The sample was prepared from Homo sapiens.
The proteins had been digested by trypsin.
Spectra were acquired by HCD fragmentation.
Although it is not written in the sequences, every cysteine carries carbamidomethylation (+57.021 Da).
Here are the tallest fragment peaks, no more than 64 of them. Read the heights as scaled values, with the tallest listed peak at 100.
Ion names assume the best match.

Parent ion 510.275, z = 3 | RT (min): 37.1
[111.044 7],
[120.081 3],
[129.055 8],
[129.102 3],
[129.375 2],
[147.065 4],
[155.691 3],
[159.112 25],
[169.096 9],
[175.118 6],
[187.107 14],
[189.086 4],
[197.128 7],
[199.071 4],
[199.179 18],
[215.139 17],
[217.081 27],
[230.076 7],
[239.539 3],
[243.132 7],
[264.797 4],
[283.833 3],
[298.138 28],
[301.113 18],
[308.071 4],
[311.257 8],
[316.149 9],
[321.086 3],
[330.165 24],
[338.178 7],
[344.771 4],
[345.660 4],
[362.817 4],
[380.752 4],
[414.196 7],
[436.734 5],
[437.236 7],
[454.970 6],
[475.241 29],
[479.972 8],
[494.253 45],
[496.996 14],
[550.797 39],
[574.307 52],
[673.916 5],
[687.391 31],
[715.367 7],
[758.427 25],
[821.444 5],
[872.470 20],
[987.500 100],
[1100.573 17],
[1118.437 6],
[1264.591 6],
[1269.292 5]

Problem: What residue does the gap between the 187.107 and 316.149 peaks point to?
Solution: Spacing 129.042 -> glutamate (E), residue mass 129.043.

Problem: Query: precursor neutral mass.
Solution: Neutral mass: 1527.803 Da; formula: (m/z − 1.00728) × 3.

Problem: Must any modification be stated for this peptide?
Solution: Yes. Modification entry: deamidation on N6.

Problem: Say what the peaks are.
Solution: 175.12 y1+ +R; 338.18 y2+ +Y; 475.24 y3+ +H; 574.31 y4+ +V; 687.39 y5+ +I; 758.43 y6+ +A; 872.47 y7+ +N; 436.73 y7++; 987.50 y8+ +N[Deamidated]; 494.25 y8++; 1100.57 y9+ +I; 550.80 y9++; 715.37 y12++ +SEI; 187.11 b2+ +VS; 316.15 b3+ +E; 169.10 b2-H2O+; 298.14 b3-H2O+; 159.11 a2+; 189.09 internal-SE-CO; 199.07 internal-SE-H2O; 215.14 internal-EI-CO; 217.08 internal-SE; 230.08 internal-N[Deamidated]N; 243.13 internal-EI; 301.11 internal-N[Deamidated]NA; 330.17 internal-SEI; 414.20 internal-IN[Deamidated]NA

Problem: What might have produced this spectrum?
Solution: VSEIIN[Deamidated]NAIVHYR
Probability: 0.98
Also possible: nothing close

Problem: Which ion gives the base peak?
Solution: The m/z 987.500 peak is y8+, meaning the last 8 residues (NNAIVHYR), charge 1+.

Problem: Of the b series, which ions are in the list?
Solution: b2 and b3.